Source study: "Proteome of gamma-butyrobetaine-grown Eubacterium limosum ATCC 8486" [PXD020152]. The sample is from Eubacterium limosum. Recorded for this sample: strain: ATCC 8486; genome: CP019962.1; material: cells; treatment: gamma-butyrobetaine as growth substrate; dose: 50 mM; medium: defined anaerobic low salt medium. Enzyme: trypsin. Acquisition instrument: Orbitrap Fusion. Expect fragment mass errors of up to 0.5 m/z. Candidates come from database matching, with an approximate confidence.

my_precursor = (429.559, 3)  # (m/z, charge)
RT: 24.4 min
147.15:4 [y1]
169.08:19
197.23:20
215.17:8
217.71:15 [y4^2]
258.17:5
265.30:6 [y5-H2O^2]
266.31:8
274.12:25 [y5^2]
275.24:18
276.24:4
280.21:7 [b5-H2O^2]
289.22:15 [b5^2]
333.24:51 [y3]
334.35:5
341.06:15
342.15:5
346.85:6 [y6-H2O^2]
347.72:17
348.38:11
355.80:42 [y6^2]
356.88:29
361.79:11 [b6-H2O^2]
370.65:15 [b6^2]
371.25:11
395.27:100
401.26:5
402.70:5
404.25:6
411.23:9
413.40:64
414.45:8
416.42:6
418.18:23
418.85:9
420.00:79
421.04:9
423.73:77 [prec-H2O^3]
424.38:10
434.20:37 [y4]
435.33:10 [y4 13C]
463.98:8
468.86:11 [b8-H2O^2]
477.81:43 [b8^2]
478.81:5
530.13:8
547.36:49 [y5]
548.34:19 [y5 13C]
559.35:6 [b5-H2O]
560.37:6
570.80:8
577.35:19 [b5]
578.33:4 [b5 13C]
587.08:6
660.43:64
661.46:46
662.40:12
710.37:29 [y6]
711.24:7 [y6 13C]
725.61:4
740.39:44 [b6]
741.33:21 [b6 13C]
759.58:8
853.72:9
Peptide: FKDVSYITGEK (confident)
Mods: none; Formula: C59H91N13O19; Intensity explained: 45%; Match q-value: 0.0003; Observed mass: 1285.655 Da; Order not fixed by the main ion series: F1-S5, G9-E10